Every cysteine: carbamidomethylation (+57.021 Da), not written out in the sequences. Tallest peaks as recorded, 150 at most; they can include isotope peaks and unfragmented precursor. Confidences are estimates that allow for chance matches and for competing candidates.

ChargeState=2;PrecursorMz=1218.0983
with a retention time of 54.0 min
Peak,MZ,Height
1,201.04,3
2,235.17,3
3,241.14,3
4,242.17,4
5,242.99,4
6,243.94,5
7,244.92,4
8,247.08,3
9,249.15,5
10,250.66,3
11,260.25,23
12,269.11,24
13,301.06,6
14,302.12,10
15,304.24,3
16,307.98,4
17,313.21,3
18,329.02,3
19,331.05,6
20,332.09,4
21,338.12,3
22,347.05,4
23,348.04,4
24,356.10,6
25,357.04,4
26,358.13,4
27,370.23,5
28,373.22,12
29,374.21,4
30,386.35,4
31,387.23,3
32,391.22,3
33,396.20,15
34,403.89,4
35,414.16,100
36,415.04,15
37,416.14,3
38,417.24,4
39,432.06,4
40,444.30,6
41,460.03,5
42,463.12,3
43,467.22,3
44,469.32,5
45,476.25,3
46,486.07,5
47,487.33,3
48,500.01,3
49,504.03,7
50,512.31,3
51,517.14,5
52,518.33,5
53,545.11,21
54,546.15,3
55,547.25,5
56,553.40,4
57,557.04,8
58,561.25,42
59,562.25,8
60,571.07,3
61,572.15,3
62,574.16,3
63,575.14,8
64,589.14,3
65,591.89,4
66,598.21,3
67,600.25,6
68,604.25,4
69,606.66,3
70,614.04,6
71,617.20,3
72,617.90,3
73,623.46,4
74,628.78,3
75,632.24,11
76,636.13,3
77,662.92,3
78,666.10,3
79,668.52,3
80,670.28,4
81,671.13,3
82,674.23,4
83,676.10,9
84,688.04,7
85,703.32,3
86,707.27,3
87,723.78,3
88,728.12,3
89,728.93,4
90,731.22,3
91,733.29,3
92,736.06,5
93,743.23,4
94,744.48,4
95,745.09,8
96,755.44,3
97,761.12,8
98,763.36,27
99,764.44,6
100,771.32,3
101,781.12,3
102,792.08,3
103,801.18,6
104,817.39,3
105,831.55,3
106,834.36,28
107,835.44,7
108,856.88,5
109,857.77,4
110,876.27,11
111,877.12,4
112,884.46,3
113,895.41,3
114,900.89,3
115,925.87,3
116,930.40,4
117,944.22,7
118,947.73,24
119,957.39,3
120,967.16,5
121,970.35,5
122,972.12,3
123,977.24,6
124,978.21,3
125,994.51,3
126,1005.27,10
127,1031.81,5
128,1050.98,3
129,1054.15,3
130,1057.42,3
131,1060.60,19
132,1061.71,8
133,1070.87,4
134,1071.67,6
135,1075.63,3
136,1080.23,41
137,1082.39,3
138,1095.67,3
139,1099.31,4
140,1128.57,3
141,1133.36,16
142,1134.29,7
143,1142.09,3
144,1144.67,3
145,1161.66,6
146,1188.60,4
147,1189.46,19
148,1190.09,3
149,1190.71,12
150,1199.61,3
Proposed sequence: LYHMSEDEQLELLASDGMLIK, probability 0.99
PTMs: none | Formula: C106H171N25O36S2 | Precursor mass error: +2.5 ppm | Protein's organism: Bacillus subtilis
Fragment assignments: y2 260.25 | y3 373.22 | y3 iso1 374.21 | b3-H2O 396.20 | b3 414.16 | b3 iso1 415.04 | a4 517.14 | b4 545.11 | b4 iso1 546.15 | y5 561.25 | y5 iso1 562.25 | a5 604.25 | b5 632.24 | y6 676.10 | a6 733.29 | b6-H2O 743.23 | b6 761.12 | y7 763.36 | y7 iso1 764.44 | y8 834.36 | y8 iso1 835.44 | b7 876.27 | b7 iso1 877.12 | y9-NH3 930.40 | b8 1005.27 | y10 1060.60 | y10 iso1 1061.71 | y19 2+ 1080.23 | b9 1133.36 | b9 iso1 1134.29 | y11 1189.46

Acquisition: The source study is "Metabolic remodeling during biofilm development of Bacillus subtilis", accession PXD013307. Derived from Bacillus subtilis subsp. subtilis NCIB 3610 = ATCC 6051 = DSM 10. Proteins were subjected to digestion with trypsin. Fragmentation: HCD. Fragments were measured at unit resolution, so match them within 0.5 m/z.